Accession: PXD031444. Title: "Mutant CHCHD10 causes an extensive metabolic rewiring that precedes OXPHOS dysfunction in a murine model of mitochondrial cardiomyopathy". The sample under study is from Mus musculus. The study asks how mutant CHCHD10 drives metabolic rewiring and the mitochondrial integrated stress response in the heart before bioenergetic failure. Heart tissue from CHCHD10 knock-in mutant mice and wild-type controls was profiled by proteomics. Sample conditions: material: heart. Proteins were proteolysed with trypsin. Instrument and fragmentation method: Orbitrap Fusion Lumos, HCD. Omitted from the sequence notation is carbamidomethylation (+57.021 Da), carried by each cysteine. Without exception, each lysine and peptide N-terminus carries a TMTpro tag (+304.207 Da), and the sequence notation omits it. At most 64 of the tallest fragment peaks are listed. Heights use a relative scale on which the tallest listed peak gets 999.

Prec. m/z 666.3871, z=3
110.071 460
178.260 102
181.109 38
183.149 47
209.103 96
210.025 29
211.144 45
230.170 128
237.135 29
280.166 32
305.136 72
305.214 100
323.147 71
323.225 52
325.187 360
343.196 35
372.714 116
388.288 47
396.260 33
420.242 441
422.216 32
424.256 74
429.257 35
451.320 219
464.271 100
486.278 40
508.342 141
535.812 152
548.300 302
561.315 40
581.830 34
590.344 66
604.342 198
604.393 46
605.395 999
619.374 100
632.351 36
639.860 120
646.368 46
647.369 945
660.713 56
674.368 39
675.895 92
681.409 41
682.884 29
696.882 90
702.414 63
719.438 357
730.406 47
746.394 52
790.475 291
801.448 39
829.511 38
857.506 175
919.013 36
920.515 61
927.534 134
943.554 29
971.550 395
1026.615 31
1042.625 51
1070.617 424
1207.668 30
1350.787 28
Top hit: N[+0.9840]QVPINVHANPGK (almost certain)
PTMs: deamidation on N1; Formula: C76[13C]14H147N21[15N]4O25; Theoretical neutral mass: 1996.1351 Da; Explained intensity: 83%; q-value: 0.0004; Precursor neutral mass: 1996.139 Da; Residues whose order the peaks leave open: P4-I5
Peak identities: y1 at 451.320, y2 at 508.342, y3 at 605.395, y4 at 719.438, y5 at 790.475, y6 at 927.534, y6++ at 464.271, y10 at 1350.787, y10++ at 675.895, b1 at 420.242, b2 at 548.300, b3 at 647.369, b5 at 857.506, b6 at 971.550, b7 at 1070.617, b8 at 1207.668, b8++ at 604.342, b9++ at 639.860, b10++ at 696.882, y4-NH3 at 702.414, a3 at 619.374, a5 at 829.511, a6 at 943.554, a7 at 1042.625, precursor-NH3+++ at 660.713, int. HA-CO at 181.109, int. PI-CO at 183.149, int. HA at 209.103, int. PI at 211.144, int. VH at 237.135, int. HAN at 323.147, int. QVP at 325.187, int. NVHA at 422.216, int. VPIN at 424.256, int. PINVH at 561.315, int. PINVHA at 632.351, imm(H) at 110.071, tag ion at 305.214